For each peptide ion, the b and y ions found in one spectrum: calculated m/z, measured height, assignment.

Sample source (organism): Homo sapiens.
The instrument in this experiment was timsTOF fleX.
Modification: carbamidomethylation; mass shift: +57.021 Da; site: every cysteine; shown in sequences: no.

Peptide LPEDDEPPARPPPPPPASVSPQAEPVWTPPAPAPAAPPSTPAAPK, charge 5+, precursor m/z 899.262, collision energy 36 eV
433.243 / 274 [y(9)++]
483.293 / 246 [y(5)]
552.806 / 554 [y(12)++]
560.767 / 340 [b(10)++]
584.340 / 158 [y(6)]
636.851 / 349 [y(14)++]
699.283 / 358 [b(6)]
706.346 / 377 [b(13)++]
768.425 / 502 [y(8)]
769.422 / 1000 [y(17)++]
803.399 / 205 [b(15)++]
819.946 / 256 [y(18)++]
865.478 / 312 [y(9)]
912.986 / 535 [y(19)++]
930.960 / 354 [b(18)++]
936.515 / 414 [y(10)]
980.494 / 284 [b(19)++]
1011.046 / 307 [y(21)++]
1024.010 / 577 [b(20)++]
1104.605 / 433 [y(12)]
1120.527 / 167 [b(10)]
1136.566 / 312 [b(22)++]
1172.084 / 42 [b(23)++]
1217.580 / 284 [b(11)]
1223.642 / 265 [y(25)++]
1236.606 / 646 [b(24)++]
1267.158 / 140 [y(26)++]
1334.666 / 42 [b(26)++]
1411.685 / 181 [b(13)]
1478.230 / 284 [b(28)++]

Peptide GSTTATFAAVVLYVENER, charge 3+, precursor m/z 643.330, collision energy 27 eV
405.193 / 578 [y(6)++]
418.193 / 378 [b(5)]
418.204 / 550 [y(3)]
461.735 / 522 [y(7)++]
511.269 / 750 [y(8)++]
547.247 / 678 [y(4)]
560.803 / 872 [y(9)++]
596.322 / 322 [y(10)++]
646.315 / 1000 [y(5)]
737.346 / 711 [b(8)]
808.384 / 333 [b(9)]
809.379 / 594 [y(6)]
892.465 / 122 [y(16)++]
907.452 / 106 [b(10)]
922.463 / 706 [y(7)]
1006.520 / 383 [b(11)]
1021.531 / 144 [y(8)]
1119.604 / 261 [b(12)]
1120.600 / 128 [y(9)]
1191.637 / 355 [y(10)]
1262.674 / 267 [y(11)]
1282.668 / 233 [b(13)]
1409.742 / 267 [y(12)]

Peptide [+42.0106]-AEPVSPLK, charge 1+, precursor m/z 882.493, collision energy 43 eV
357.250 / 802 [y(3)]
439.219 / 686 [b(4)]
444.282 / 1000 [y(4)]
526.251 / 663 [b(5)]
640.403 / 849 [y(6)]
736.388 / 407 [b(7)]
769.445 / 709 [y(7)]

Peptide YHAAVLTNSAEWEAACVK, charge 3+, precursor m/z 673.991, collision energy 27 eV
372.167 / 685 [b(3)]
532.247 / 750 [y(9)++]
542.272 / 576 [b(5)]
548.286 / 641 [y(5)]
579.283 / 1000 [b(11)++]
655.356 / 652 [b(6)]
677.329 / 783 [y(6)]
736.844 / 685 [b(13)++]
756.404 / 924 [b(7)]
772.362 / 772 [b(14)++]
863.408 / 772 [y(7)]
870.447 / 543 [b(8)]
992.451 / 207 [y(8)]
1063.488 / 109 [y(9)]
1150.520 / 457 [y(10)]
1157.559 / 424 [b(11)]

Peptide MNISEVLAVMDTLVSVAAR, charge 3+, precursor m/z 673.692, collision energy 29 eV
317.193 / 510 [y(3)]
416.262 / 702 [y(4)]
503.294 / 106 [y(5)]
531.784 / 808 [y(10)++]
602.362 / 1000 [y(6)]
673.379 / 606 [y(13)++]
674.318 / 221 [b(6)]
715.446 / 202 [y(7)]
787.402 / 740 [b(7)]
816.494 / 221 [y(8)]
858.439 / 202 [b(8)]
931.521 / 433 [y(9)]
957.507 / 471 [b(9)]
1062.561 / 279 [y(10)]
1161.630 / 240 [y(11)]

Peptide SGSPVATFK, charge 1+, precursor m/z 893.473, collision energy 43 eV
395.229 / 905 [y(3)]
466.266 / 1000 [y(4)]
499.251 / 397 [b(6)]
600.299 / 778 [b(7)]
662.387 / 667 [y(6)]
747.367 / 143 [b(8)]

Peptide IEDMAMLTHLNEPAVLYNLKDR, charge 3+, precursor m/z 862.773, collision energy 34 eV
358.161 / 473 [b(3)]
531.325 / 72 [y(4)]
560.238 / 180 [b(5)]
594.840 / 365 [y(10)++]
645.368 / 144 [y(5)]
691.279 / 395 [b(6)]
804.363 / 305 [b(7)]
808.431 / 341 [y(6)]
833.402 / 659 [b(15)++]
841.455 / 1000 [y(14)++]
891.979 / 605 [y(15)++]
921.515 / 132 [y(7)]
948.521 / 922 [y(16)++]
1014.041 / 365 [y(17)++]
1020.584 / 126 [y(8)]
1049.559 / 497 [y(18)++]
1155.554 / 204 [b(10)]
1172.593 / 575 [y(20)++]
1188.674 / 186 [y(10)]
1237.114 / 293 [y(21)++]
1317.716 / 210 [y(11)]